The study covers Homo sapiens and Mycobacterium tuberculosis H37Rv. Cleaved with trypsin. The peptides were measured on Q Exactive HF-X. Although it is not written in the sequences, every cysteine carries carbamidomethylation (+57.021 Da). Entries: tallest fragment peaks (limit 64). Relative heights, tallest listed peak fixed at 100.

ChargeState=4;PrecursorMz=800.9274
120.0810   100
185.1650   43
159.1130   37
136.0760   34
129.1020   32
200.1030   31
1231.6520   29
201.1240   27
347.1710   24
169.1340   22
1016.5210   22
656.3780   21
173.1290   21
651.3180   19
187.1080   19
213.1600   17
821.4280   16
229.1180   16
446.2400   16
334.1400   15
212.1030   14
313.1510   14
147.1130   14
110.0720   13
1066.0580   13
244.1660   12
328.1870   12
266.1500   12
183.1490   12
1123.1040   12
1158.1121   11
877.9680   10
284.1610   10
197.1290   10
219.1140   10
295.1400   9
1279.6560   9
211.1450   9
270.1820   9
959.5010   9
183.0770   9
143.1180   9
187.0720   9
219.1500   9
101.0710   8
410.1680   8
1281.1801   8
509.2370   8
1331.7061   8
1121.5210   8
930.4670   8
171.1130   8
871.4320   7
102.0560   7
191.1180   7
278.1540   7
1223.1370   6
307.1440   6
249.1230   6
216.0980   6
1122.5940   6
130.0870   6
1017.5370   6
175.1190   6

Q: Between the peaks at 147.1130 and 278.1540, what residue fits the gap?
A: Difference 131.0410, in line with methionine (M) (residue mass 131.0405).

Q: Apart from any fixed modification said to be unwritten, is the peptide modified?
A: The answer is no.

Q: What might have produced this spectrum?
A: VLDPNTVFALVNYISFKGKWEKPFEMK, 99%

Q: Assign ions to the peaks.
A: [(102.0560, "E immonium"), (120.0810, "F immonium"), (129.1020, "y1-H2O"), (130.0870, "y1-NH3"), (136.0760, "Y immonium"), (147.1130, "y1"), (173.1290, "int TV-CO"), (185.1650, "a2"), (191.1180, "int FA-CO"), (201.1240, "int TV"), (212.1030, "int PN"), (213.1600, "b2"), (216.0980, "int NT"), (219.1140, "int FA"), (229.1180, "int LD"), (278.1540, "y2"), (295.1400, "int PNT-H2O"), (313.1510, "int PNT"), (328.1870, "b3"), (651.3180, "y5"), (821.4280, "y13++"), (877.9680, "y14++"), (959.5010, "y15++"), (1016.5210, "y16++"), (1066.0580, "y17++"), (1122.5940, "y18++"), (1123.1040, "y18++ iso1"), (1158.1121, "y19++"), (1223.1370, "y20-NH3++"), (1231.6520, "y20++"), (1279.6560, "y10"), (1281.1801, "y21++"), (1331.7061, "y22++")]

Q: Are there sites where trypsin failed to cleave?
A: The number of missed sites is 2: after K17 and K19.

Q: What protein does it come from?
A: Alpha-1-antiproteinase (SERPINA1, P34955, Bos taurus), residues 197 to 223.

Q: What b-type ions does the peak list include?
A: b2 and b3.